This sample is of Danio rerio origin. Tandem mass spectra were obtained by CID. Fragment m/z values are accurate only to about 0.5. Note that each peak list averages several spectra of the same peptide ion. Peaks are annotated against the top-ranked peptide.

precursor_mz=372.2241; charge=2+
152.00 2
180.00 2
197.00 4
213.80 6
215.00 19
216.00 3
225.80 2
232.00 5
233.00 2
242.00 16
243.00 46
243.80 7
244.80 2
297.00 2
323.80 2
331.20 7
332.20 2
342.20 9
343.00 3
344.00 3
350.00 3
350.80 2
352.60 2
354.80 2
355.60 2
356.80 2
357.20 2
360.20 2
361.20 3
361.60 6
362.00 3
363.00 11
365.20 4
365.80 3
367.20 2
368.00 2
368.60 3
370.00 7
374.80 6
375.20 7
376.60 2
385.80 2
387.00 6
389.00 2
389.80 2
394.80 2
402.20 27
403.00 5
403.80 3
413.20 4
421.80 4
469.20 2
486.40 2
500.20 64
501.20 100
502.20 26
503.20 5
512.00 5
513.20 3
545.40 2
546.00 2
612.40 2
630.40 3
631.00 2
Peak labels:
232.00 → y2 +GR
331.20 → y3 +V
402.20 → y4 +A
501.20 → y5 +V
630.40 → y6 +E
243.00 → b2 +LE
342.20 → b3 +V
413.20 → b4 +A
215.00 → a2 or y2-NH3
363.00 → p-H2O++
502.20 → y5 isotope
Rank 1: LEVAVGR
Estimated probability: 98%
Monoisotopic mass: 742.4337 Da | Matched intensity: 52% | Backbone bonds with an ion: 5 of 6 | Order taken from the database: G6-R7